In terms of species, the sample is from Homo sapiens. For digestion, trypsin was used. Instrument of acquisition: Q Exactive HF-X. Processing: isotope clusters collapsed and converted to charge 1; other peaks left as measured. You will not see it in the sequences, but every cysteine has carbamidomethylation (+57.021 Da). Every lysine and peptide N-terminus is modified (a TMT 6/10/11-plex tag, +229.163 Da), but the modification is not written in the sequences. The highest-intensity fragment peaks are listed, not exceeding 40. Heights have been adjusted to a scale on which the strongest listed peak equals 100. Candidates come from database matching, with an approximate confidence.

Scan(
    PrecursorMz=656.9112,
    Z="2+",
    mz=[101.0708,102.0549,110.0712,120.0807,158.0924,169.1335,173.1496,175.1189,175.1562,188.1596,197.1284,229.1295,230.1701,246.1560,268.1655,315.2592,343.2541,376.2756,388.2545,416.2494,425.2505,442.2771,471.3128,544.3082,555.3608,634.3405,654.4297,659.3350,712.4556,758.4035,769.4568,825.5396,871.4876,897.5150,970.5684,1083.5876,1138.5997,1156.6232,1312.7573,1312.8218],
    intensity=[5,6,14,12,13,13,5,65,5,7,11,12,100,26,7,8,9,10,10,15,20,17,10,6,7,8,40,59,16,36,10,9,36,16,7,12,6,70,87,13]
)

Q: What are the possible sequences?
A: IQLQILEAR (prob. 99%)

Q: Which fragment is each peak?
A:
101.07: imm(Q)
102.05: imm(E)
158.09: y1-NH3
175.12: y1
229.13: y2-NH3
230.17: cleaved tag
246.16: y2
315.26: a1
343.25: b1
471.31: b2
712.46: b4
825.54: b5
970.57: y8
1312.82: parent

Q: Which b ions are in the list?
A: b1, b2, b4 and b5.

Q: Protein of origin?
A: Tandem C2 domains nuclear protein (TC2N, Q8N9U0), residues 368 to 376.

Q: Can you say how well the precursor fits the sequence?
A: Calc. m/z 656.9111, error +0.1 ppm.

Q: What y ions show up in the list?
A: y1, y2 and y8.